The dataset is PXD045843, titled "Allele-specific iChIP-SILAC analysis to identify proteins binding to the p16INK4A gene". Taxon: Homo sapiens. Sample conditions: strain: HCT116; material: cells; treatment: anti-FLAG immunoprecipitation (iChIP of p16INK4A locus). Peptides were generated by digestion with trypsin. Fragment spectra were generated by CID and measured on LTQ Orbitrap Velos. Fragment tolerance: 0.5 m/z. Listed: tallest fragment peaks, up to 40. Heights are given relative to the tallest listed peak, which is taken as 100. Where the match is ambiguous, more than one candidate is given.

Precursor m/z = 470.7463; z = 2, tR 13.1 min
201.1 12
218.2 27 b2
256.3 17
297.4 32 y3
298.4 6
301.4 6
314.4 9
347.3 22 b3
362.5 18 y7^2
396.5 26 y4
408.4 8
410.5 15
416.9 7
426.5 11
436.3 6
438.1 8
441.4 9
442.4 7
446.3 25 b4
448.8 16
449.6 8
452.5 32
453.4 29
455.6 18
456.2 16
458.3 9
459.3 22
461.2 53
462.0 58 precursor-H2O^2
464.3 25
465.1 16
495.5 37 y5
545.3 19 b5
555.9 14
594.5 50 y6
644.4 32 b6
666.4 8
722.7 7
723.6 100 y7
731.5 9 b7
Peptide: GC(cam)EVVVSGK(+6) [firm]
Calculated monoisotopic mass: 939.4791 Da | Precursor error: -1.1 ppm | Bond coverage: 6 of 8 | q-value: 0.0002 | Neutral mass: 939.478 Da | Order not shown by the fragments: G1-C2, G8-K9